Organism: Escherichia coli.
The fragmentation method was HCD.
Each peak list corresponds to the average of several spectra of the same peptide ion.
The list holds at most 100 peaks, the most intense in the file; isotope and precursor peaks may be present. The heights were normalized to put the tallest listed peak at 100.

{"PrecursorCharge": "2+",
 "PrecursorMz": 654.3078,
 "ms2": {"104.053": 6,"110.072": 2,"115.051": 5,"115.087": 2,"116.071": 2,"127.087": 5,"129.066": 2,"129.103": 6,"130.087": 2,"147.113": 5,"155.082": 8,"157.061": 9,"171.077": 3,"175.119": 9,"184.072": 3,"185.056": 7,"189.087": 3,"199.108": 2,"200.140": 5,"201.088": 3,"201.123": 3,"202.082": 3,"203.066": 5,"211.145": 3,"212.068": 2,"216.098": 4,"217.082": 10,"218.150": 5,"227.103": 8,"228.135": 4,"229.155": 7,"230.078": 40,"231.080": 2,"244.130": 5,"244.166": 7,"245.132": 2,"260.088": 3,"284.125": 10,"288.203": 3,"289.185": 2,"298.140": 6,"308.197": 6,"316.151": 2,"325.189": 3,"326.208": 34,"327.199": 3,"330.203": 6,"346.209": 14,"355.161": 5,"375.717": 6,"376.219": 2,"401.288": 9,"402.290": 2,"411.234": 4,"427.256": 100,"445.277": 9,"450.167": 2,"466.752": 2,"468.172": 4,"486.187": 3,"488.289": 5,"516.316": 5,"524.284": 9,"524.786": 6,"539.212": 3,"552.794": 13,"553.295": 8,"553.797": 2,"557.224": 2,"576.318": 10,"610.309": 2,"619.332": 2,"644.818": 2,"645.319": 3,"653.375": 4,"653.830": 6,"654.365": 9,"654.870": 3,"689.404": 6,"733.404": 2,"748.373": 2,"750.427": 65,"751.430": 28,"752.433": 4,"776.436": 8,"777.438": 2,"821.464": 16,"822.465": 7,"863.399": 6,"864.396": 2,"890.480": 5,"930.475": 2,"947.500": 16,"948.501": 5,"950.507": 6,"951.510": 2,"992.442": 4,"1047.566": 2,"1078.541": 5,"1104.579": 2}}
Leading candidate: NN(+0.98)MGNSLMVGAAK (likely, 65%) / N(+0.98)NMGNSLMVGAAK (unlikely, 35%)
The site of the modification is ambiguous.
Peak annotations (best match): 230.078: b2; 947.500: y10; 346.209: y4; 576.318: y6; 445.277: y5; 776.436: y8; 104.053: imm. M; 689.404: y7; 129.103: y1-H2O; 200.140: y2-H2O; 948.501: y10 isotope; 218.150: y2; 890.480: y9; 1078.541: y11; 147.113: y1; 228.135: internal VGA; 201.123: y2-NH3; 202.082: a2; 930.475: y10-NH3; 289.185: y3; 130.087: y1-NH3; 212.068: b2-H2O; 231.080: b2 isotope; 777.438: y8 isotope